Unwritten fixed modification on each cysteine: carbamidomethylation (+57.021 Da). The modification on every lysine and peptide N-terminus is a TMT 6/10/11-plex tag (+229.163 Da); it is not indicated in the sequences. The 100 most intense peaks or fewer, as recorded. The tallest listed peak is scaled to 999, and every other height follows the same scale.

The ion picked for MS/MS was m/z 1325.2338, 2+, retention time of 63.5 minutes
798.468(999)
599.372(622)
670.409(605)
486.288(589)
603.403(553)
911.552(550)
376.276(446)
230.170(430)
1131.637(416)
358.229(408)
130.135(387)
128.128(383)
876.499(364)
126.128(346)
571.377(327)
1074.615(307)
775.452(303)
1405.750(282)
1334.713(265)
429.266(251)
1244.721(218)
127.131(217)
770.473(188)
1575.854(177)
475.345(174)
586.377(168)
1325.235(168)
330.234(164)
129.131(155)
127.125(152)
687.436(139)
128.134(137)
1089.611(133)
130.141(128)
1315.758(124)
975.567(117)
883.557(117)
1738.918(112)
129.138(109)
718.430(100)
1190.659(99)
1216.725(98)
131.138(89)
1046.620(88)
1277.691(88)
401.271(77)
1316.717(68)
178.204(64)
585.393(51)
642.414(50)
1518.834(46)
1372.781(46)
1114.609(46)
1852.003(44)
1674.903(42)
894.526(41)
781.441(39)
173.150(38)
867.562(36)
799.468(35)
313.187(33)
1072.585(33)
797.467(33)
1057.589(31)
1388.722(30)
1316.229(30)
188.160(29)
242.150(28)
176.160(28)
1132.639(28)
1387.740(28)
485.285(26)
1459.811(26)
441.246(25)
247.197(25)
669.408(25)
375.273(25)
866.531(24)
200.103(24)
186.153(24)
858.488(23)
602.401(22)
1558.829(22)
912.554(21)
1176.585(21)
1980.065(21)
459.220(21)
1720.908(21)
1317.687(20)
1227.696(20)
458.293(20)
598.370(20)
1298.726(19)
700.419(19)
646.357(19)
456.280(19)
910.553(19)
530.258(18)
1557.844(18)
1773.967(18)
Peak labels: y1 +K (376.276), y2 +V (475.345), y3 +Q (603.403), y4 +D (718.430), y5 +G (775.452), y6 +T (876.499), y7 +V (975.567), y8 +N (1089.611), y9 +T (1190.659), y10 +S (1277.691), y11 +G (1334.713), y12 +A (1405.750), y13 +I (1518.834), y14 +G (1575.854), y15 +Y (1738.918), y16 +L (1852.003), y17 +Q (1980.065), b1 +Q (358.229), b2 +A (429.266), b3 +G (486.288), b4 +I (599.372), b5 +A (670.409), b6 +Q (798.468), b7 +L (911.552), b8 +Y (1074.615), b9 +G (1131.637), b10 +I (1244.721), b11 +A (1315.758), b12 +G (1372.781), b13 +S (1459.811), b15 +TN (1674.903), b16 +V (1773.967), y3-H2O (585.393), y3-NH3 (586.377), y4-H2O (700.419), y6-H2O (858.488), y8-NH3 (1072.585), y11-NH3 (1317.687), y12-H2O (1387.740), y12-NH3 (1388.722), y14-H2O (1557.844), y14-NH3 (1558.829), y15-H2O (1720.908), b6-NH3 (781.441), b7-NH3 (894.526), b8-NH3 (1057.589), b9-NH3 (1114.609), b10-NH3 (1227.696), b11-NH3 (1298.726), a1 (330.234), a2 (401.271), a3 (458.293), a4 (571.377), a5 (642.414), a6 (770.473), a7 (883.557), a8 (1046.620), a10 (1216.725), precursor-H2O^2 (1316.229), precursor-NH3^2 (1316.717), precursor^2 (1325.235), internal AQ (200.103), internal QL (242.150), internal IAQ (313.187), intact tag (230.170), reporter (126.128), reporter (127.125), reporter (127.131), reporter (128.128), reporter (128.134), reporter (129.131), reporter (129.138), reporter (130.135), reporter (130.141), reporter (131.138), b6 13C (799.468), b7 13C (912.554), b9 13C (1132.639)
Proposed peptides:
1) QAGIAQLYGIAGSTNVTGDQVK (0.99)
Modified residues: only the fixed ones; Formula: C110[13C]8H195N29[15N]2O37; Share of listed intensity explained: 95%; Cleavages seen: 21 of 21; Species: Mus musculus; Precursor neutral mass: 2648.453 Da

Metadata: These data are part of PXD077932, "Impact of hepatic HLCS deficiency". Sample species: Mus musculus. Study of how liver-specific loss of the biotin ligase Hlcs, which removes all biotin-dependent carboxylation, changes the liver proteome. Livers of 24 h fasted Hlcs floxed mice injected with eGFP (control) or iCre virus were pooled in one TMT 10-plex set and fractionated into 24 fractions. Sample conditions: run type: fraction series; material: liver; genotype: Hlcs floxed; time: 24 h fasted; tmt mix: eGFP-injected control and iCre-injected Hlcs liver knockout; fraction: 9. Digestion of the proteins employed trypsin. The instrument in this experiment was Orbitrap Fusion Lumos; ions were fragmented by HCD.